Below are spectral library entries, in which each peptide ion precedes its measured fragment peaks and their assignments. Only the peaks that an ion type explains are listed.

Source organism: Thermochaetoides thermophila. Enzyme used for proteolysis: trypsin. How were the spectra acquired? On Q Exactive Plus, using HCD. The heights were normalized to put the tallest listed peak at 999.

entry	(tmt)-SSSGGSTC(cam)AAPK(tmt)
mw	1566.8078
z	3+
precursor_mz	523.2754
133.0426	98 (imm C(cam))
230.1695	78 (cleaved tag)
232.0742	19 (int. C(cam)A)
237.1673	228 (y2++)
303.1107	25 (int. C(cam)AA)
376.2744	170 (y1+)
473.3270	999 (y2+)
491.2629	18 (b3+)
544.3644	151 (y3+)
548.2865	48 (b4+)
605.3076	154 (b5+)
615.4011	95 (y4+)
664.3448	46 (a6+)
674.3286	81 (b6-H2O+)
692.3399	155 (b6+)
765.3942	43 (a7+)
775.3705	102 (b7-H2O+)
775.4355	20 (y5+)
793.3881	124 (b7+)
925.4236	20 (a8+)
953.4171	60 (b8+)
1024.4546	62 (b9+)
1095.4897	33 (b10+)
Estimated confidence: 0.99

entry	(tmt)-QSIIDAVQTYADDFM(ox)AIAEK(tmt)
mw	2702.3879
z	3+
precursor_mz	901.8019
120.0802	117 (imm F)
136.0751	192 (imm Y)
230.1697	234 (cleaved tag)
358.2274	66 (b1+)
376.2744	756 (y1+)
445.2597	72 (b2+)
505.3162	428 (y2+)
558.3430	301 (b3+)
576.3541	999 (y3+)
671.4302	212 (b4+)
689.4366	513 (y4+)
760.4738	406 (y5+)
786.4534	541 (b5+)
843.5116	210 (y6-CH4SO+)
857.4910	734 (b6+)
907.5115	98 (y6+)
928.5626	122 (a7+)
956.5594	957 (b7+)
990.5793	109 (y7-CH4SO+)
1084.6188	373 (b8+)
1105.5999	78 (y8-CH4SO+)
1167.6526	170 (b9-H2O+)
1185.6624	136 (b9+)
1220.6331	168 (y9-CH4SO+)
1284.6246	127 (y9+)
1291.6655	109 (y10-CH4SO+)
1330.7130	65 (b10-H2O+)
1348.7258	75 (b10+)
Estimated confidence: 0.99

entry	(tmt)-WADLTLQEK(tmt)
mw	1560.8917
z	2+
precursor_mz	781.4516
230.1697	999 (cleaved tag)
376.2746	771 (y1+)
388.2543	125 (a1+)
416.2486	231 (b1+)
487.2843	165 (b2+)
505.3178	187 (y2+)
602.3127	645 (b3+)
633.3759	222 (y3+)
715.3965	195 (b4+)
746.4628	175 (y4+)
772.4502	188 (precursor-H2O++)
816.4431	232 (b5+)
847.5068	271 (y5+)
929.5319	130 (b6+)
960.5923	417 (y6+)
1057.5912	181 (b7+)
1075.6171	196 (y7+)
1146.6562	317 (y8+)
1186.6287	135 (b8+)
Estimated confidence: 0.99

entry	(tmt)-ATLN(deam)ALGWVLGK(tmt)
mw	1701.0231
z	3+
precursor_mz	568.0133
159.0912	749 (imm W)
216.1128	55 (int. GW-CO)
230.1695	150 (cleaved tag)
244.1074	110 (int. GW)
301.2061	52 (b1+)
376.2745	487 (y1+)
433.2957	999 (y2+)
515.3379	72 (b3+)
546.3798	901 (y3+)
630.3643	321 (b4+)
645.4484	302 (y4+)
683.3865	36 (b5-H2O+)
701.4008	489 (b5+)
786.4894	36 (a6+)
814.4837	248 (b6+)
871.5070	973 (b7+)
888.5425	44 (y6+)
1029.5917	74 (a8+)
1057.5851	261 (b8+)
1156.6481	47 (b9+)
Estimated confidence: 0.99